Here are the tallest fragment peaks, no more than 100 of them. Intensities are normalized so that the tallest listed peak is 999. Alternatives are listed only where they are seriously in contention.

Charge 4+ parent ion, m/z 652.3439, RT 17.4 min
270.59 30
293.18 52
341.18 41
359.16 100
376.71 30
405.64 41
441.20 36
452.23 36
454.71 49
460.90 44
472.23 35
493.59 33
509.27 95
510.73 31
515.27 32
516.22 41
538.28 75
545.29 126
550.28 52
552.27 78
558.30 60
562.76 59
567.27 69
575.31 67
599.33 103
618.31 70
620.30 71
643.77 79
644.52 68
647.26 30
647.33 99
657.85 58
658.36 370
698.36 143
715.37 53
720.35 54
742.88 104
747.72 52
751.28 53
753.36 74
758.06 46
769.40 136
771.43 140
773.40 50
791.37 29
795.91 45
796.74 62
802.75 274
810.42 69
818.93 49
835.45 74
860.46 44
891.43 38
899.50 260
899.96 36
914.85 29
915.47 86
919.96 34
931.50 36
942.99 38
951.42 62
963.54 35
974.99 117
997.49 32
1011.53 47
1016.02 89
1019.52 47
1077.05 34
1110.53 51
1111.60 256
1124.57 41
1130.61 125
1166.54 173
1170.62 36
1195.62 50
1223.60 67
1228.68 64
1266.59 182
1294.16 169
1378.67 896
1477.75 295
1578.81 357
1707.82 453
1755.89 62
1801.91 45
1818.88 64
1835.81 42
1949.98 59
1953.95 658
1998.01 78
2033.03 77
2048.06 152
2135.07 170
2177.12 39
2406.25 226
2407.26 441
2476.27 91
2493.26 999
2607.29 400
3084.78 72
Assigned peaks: y4 (516.22), y7++ +RHV (454.71), y9 +EE (1166.54), y11 +LV (1378.67), y12 +V (1477.75), y13 +T (1578.81), y14 +E (1707.82), y16++ +LQ (974.99), y17 +V (2048.06), y20 +TEK (2406.25), y20+++ (802.75), y21 +S (2493.26), b6 (658.36), b7 +L (771.43), b8 +Q (899.50), b11 +ETV (1228.68), y7-NH3 (891.43), y8-H2O (1019.52), y8-NH3++ (510.73), y15-NH3 (1818.88), y16-CH4SO++ (942.99), y17-NH3++ (1016.02), y21-NH3 (2476.27), b9-NH3 (1011.53), b10-H2O (1111.60), int. LQET (472.23), y20 isotope (2407.26)
Possible sequences:
  LSTEKVLQETVLVEERHVM[+15.9949]NVH [99%]
PTMs: oxidation on M19
Molecular formula: C112H188N32O37S
Monoisotopic mass: 2605.3534 Da
Precursor mass error: -2.6 ppm
Share of listed intensity explained: 52%
Cleavages seen: 12 of 21
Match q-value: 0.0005
Precursor neutral mass: 2605.346 Da
Order not fixed by the main ion series: T3-K5, L12-V13, R16-V18, M19-H22

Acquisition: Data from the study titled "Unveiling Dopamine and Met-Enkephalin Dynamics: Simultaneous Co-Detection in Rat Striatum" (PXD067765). The sample was prepared from Rattus norvegicus. Sample conditions: material: striatal slice releasate; extract: C18 microbead capture. Enzyme field: none; sample not digested. The spectra were recorded on timsTOF Pro 2.